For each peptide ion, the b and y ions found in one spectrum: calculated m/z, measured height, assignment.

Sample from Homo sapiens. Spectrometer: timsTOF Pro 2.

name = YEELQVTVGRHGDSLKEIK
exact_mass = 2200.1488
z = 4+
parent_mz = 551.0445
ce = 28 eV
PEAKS
260.197/689 y2
293.113/674 b2
422.156/370 b3
535.240/67 b4
591.833/622 y10(2+)
620.344/874 y11(2+)
663.298/407 b5
669.878/526 y12(2+)
717.451/667 y6
720.402/400 y13(2+)
762.367/467 b6
769.936/1000 y14(2+)
833.965/874 y15(2+)
890.507/289 y16(2+)
END

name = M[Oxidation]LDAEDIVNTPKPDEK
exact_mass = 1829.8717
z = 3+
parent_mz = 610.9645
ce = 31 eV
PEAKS
276.155/131 y2
357.195/1000 y6(2+)
376.154/534 b3
407.719/386 y7(2+)
447.191/222 b4
488.235/483 y4
514.275/455 y9(2+)
570.817/568 y10(2+)
576.233/284 b5
616.330/352 y5
628.330/420 y11(2+)
672.329/358 b12(2+)
691.260/682 b6
692.851/415 y12(2+)
713.383/648 y6
728.370/415 y13(2+)
778.369/375 b14(2+)
785.883/432 y14(2+)
804.344/347 b7
814.430/307 y7
842.425/295 y15(2+)
903.413/216 b8
928.473/483 y8
1027.542/244 y9
1118.503/267 b10
1140.626/261 y10
1255.653/131 y11
1384.695/267 y12
END

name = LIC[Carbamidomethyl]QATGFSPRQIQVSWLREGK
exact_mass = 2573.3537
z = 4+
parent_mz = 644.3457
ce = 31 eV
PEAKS
387.206/474 b3
394.724/394 y6(2+)
586.302/248 b5
602.362/503 y5
788.441/438 y6
798.952/350 y13(2+)
842.468/503 y14(2+)
875.473/80 y7
893.967/394 b16(2+)
916.002/204 y15(2+)
944.513/387 y16(2+)
974.542/431 y8
995.037/679 y17(2+)
1030.555/1000 y18(2+)
1043.549/226 b18(2+)
1094.585/109 y19(2+)
END

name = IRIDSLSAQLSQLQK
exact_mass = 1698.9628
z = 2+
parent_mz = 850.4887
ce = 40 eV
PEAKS
498.303/916 b4
603.346/521 y5
698.420/1000 b6
716.430/690 y6
785.452/803 b7
856.489/817 b8
984.547/605 b9
1115.642/620 y10
END

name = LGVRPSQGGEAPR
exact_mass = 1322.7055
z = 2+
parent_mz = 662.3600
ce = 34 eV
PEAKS
343.209/664 y3
426.282/555 b4
529.273/609 y5
586.294/100 y6
714.353/109 y7
738.426/509 b7
795.447/491 b8
801.385/373 y8
852.469/318 b9
898.438/1000 y9
981.511/573 b10
1052.548/391 b11
1054.539/455 y10
1149.601/227 b12
END

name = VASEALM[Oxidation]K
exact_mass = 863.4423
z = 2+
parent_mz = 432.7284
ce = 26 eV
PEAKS
258.145/263 b3
294.148/84 y2
407.232/228 y3
458.225/281 b5
478.269/461 y4
571.309/138 b6
607.312/557 y5
694.344/1000 y6
765.381/760 y7
END

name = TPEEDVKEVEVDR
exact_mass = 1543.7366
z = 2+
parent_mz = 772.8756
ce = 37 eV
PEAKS
328.150/368 b3
389.214/556 y3
518.257/534 y4
572.220/1000 b5
617.325/353 y5
671.288/504 b6
746.368/368 y6
799.383/481 b7
874.463/481 y7
928.426/474 b8
973.531/384 y8
1027.494/481 b9
1088.558/376 y9
1156.537/436 b10
1217.601/278 y10
1255.605/263 b11
1346.643/241 y11
1370.632/594 b12
1443.696/90 y12
END

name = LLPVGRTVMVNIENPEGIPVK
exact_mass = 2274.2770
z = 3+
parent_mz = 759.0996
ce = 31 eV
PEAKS
227.175/209 b2
343.234/255 y3
418.771/791 b8(2+)
513.340/150 y5
590.847/1000 b11(2+)
605.327/595 y11(2+)
636.419/288 b6
642.382/412 y6
711.911/438 b13(2+)
739.435/536 y7
768.932/451 b14(2+)
836.535/65 b8
853.478/503 y8
927.001/438 y17(2+)
967.576/203 b9
976.535/294 y18(2+)
982.520/327 y9
1025.062/660 y19(2+)
1065.093/183 b20(2+)
1095.604/222 y10
1180.687/431 b11
1209.647/144 y11
1536.857/72 b14
END

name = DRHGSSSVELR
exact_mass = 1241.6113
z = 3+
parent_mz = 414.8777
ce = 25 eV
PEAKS
205.101/624 b3(2+)
288.203/236 y2
364.160/291 b7(2+)
417.246/1000 y3
516.314/418 y4
534.757/442 b10(2+)
603.346/679 y5
690.378/618 y6
727.312/297 b7
777.410/224 y7
834.432/267 y8
END

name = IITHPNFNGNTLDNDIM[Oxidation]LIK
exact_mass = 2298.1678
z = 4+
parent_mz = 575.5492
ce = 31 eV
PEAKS
465.282/392 b4
520.316/598 y4
605.304/559 b11(2+)
633.400/1000 y5
676.378/588 b6
748.427/559 y6
823.446/373 b7
862.470/726 y7
869.427/98 y15(2+)
937.489/333 b8
977.497/235 y8
994.510/402 b9
1093.549/353 y19(2+)
1108.553/588 b10
1209.601/431 b11
END

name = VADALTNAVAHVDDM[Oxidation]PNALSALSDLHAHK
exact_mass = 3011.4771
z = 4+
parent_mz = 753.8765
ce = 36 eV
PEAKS
284.172/267 y2
286.140/457 b3
355.209/705 y3
357.177/552 b4
460.751/743 y8(2+)
470.261/209 b5
492.268/419 y4
596.328/628 y11(2+)
605.352/324 y5
631.846/276 y12(2+)
685.352/209 b7
720.379/457 y6
737.394/571 y14(2+)
756.389/686 b8
807.411/1000 y7
868.425/533 y16(2+)
911.425/267 b18(2+)
920.495/667 y8
925.939/771 y17(2+)
975.473/476 y18(2+)
991.532/114 y9
1044.002/543 y19(2+)
1063.553/238 b11
1078.564/514 y10
1079.521/314 y20(2+)
1129.055/314 y21(2+)
1221.595/543 y23(2+)
1272.119/752 y24(2+)
1329.645/962 b26(2+)
END